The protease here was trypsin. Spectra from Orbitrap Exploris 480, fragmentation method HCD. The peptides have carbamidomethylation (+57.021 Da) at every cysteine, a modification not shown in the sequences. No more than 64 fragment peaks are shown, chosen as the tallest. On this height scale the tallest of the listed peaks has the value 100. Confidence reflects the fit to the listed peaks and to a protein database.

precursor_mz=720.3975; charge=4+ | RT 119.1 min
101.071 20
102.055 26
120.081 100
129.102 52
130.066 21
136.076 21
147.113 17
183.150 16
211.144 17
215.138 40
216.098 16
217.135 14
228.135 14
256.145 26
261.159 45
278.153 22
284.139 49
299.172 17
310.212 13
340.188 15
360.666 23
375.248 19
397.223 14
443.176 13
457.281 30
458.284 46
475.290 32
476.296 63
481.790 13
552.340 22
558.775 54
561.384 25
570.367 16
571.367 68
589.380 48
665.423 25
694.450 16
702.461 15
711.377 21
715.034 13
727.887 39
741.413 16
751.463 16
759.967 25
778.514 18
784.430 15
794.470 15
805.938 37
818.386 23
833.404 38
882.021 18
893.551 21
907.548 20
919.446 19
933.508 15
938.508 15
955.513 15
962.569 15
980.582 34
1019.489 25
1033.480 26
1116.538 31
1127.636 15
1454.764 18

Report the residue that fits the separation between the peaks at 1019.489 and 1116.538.
Peak-to-peak difference 97.049; matches proline (P), residue mass 97.053.

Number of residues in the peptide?
Number of residues: 25.

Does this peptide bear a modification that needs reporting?
No, none.

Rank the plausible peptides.
IPIEVLLEATKPTLPFPWLPETDMK
Posterior probability: 99%

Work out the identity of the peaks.
| m/z | ion |
|---|---|
| 120.081 | imm F |
| 558.775 | y9++ |
| 129.102 | y1-H2O |
| 833.404 | y7 |
| 1116.538 | y9 |
| 102.055 | imm E |
| 759.967 | b14++ |
| 665.423 | b6 |
| 1019.489 | y8 |
| 360.666 | y6++ |
| 552.340 | b5 |
| 278.153 | y2 |
| 907.548 | b8 |
| 882.021 | b16++ |
| 778.514 | b7 |
| 211.144 | b2 |
| 147.113 | y1 |
| 183.150 | a2 |
| 340.188 | int(PIE) |
| 397.223 | int(PWL) |
| 443.176 | int(PETD) |

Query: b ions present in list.
b2, b5, b6, b7, b8, b14 and b16.

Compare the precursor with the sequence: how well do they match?
Calculated m/z: 720.3973; error: +0.2 ppm.